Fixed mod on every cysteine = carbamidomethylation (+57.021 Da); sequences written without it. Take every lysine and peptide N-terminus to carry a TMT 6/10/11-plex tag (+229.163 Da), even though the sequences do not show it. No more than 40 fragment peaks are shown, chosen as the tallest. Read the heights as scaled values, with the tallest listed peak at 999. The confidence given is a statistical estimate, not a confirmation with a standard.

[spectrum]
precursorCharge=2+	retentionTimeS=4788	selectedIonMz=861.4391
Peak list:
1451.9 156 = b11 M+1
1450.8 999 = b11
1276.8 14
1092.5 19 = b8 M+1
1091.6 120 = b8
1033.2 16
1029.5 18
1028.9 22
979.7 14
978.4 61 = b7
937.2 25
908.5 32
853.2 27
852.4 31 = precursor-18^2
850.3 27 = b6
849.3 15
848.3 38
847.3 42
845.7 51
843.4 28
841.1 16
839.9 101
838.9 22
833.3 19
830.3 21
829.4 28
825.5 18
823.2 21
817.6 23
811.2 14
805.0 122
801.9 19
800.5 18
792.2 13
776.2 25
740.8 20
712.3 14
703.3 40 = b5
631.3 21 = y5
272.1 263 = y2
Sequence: SEAGEFQLPFDPR, very high
PTMs: only the fixed ones | Chemical formula: C75[13C]4H117N18[15N]O24 | Precursor mass error: +0.8 ppm | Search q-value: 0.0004 | Protein match: Protein-glutamine gamma-glutamyltransferase K (Tgm1, Q9JLF6) | Location: 227-239 | Measured neutral mass: 1720.864 Da

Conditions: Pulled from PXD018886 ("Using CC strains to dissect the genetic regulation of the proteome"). Derived from Mus musculus. Experimental condition: material: liver; strain: Collaborative Cross inbred strains (mixed); mixed: 10 Collaborative Cross mice of both sexes plus pooled reference channel. enzyme=trypsin. Data were collected with CID fragmentation on Orbitrap Fusion Lumos. Fragment m/z values are accurate only to about 0.5.